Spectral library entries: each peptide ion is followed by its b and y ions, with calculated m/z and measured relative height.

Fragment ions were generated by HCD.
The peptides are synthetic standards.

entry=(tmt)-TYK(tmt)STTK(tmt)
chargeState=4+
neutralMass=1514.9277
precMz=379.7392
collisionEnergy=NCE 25
239.1653 (8) y2 2+
289.6892 (2) y3 2+
376.2757 (62) y1
426.2732 (92) b3 2+
469.7892 (30) b4 2+
477.3234 (100) y2
494.2812 (6) b2
511.8341 (49) y5 2+
520.3130 (13) b5 2+
578.3711 (27) y3
665.4031 (17) y4

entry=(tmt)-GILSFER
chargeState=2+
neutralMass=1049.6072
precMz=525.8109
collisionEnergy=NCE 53
175.1190 (100) y1
287.1917 (67) b1
304.1616 (7) y2
400.2757 (77) b2
451.2299 (3) y3
513.3598 (40) b3
538.2620 (5) y4
600.3918 (25) b4
651.3461 (3) y5
747.4603 (1) b5

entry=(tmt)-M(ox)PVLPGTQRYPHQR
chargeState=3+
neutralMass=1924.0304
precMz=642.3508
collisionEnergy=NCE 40
175.1190 (100) y1
220.6219 (2) y3 2+
269.1483 (3) y4 2+
303.1775 (15) y2
377.2056 (30) b1
428.7305 (2) y6 2+
440.2365 (9) y3
492.7597 (6) y7 2+
537.2892 (54) y4
573.3268 (13) b3
613.3499 (2) b9 2+
620.3207 (34) y10 2+
676.8627 (14) y11 2+
700.3525 (39) y5
726.3969 (4) y12 2+
774.9233 (97) y13 2+
811.9374 (3) b12 2+
1239.6342 (16) y10

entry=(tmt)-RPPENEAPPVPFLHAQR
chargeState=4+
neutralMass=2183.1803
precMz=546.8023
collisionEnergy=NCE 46
175.1190 (11) y1
256.1404 (7) y4 2+
303.1775 (4) y2
312.6824 (1) y5 2+
355.2133 (5) b4 2+
374.2146 (11) y3
386.2713 (5) b1
412.2348 (22) b5 2+
476.7561 (100) b6 2+
511.2736 (14) y4
512.2747 (81) b7 2+
560.8011 (21) b8 2+
609.3275 (4) b9 2+
624.3576 (8) y5
658.8616 (2) b10 2+
771.4260 (5) y6
823.4623 (1) b5
868.4788 (10) y7
952.5049 (5) b6
1023.5421 (3) b7

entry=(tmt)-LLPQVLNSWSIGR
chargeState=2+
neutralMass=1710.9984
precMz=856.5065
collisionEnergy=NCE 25
175.1190 (4) y1
232.1404 (3) y2
343.2543 (32) b1
432.2565 (2) y4
456.3383 (100) b2
553.3911 (1) b3
618.3358 (1) y5
628.8409 (5) y11 2+
681.4497 (3) b4
685.3830 (7) y12 2+
705.3679 (2) y6
780.5181 (7) b5
893.6022 (4) b6
932.4948 (6) y8
1007.6451 (3) b7
1031.5632 (3) y9
1094.6771 (3) b8
1159.6218 (2) y10
1256.6746 (84) y11
1280.7565 (2) b9
1367.7885 (1) b10
1369.7587 (20) y12
1480.8726 (1) b11
1537.8939 (2) b12

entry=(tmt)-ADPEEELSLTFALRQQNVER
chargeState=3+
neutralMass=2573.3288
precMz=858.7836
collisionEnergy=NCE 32
175.1190 (30) y1
416.2343 (100) b2
837.9680 (10) y14 2+
1080.0582 (90) y18 2+
1200.6158 (10) b19 2+

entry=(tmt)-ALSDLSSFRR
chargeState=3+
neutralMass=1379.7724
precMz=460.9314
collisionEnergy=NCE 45
175.1190 (90) y1
239.6479 (4) y3 2+
283.1639 (4) y4 2+
301.2073 (70) b1
326.6799 (6) y5 2+
331.2201 (2) y2
383.2219 (23) y6 2+
414.2914 (46) b2
440.7354 (1) y7 2+
484.2514 (2) y8 2+
501.3234 (27) b3
540.7935 (2) y9 2+
565.3205 (4) y4
616.3503 (100) b4
652.3525 (6) y5
729.4344 (3) b5
765.4366 (3) y6
816.4664 (1) b6
967.4955 (1) y8

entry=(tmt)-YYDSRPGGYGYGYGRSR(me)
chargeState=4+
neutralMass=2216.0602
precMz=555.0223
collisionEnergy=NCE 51
189.1346 (64) y1
216.6375 (2) y3 2+
245.1482 (7) y4 2+
276.1666 (32) y2
326.6799 (4) y5 2+
355.1906 (11) y6 2+
393.2336 (100) b1
435.2108 (4) y12 3+
436.7223 (7) y7 2+
457.7321 (7) b5 2+
465.2330 (10) y8 2+
489.2892 (4) y4
516.2552 (3) y14 3+
546.7647 (3) y9 2+
556.2969 (30) b2
563.2800 (11) b8 2+
575.2755 (7) y10 2+
603.7861 (18) y11 2+
652.3126 (15) y12 2+
671.3238 (69) b3
673.3223 (8) b10 2+
709.3740 (4) y6
730.3631 (4) y13 2+
758.3558 (11) b4
929.4588 (2) y8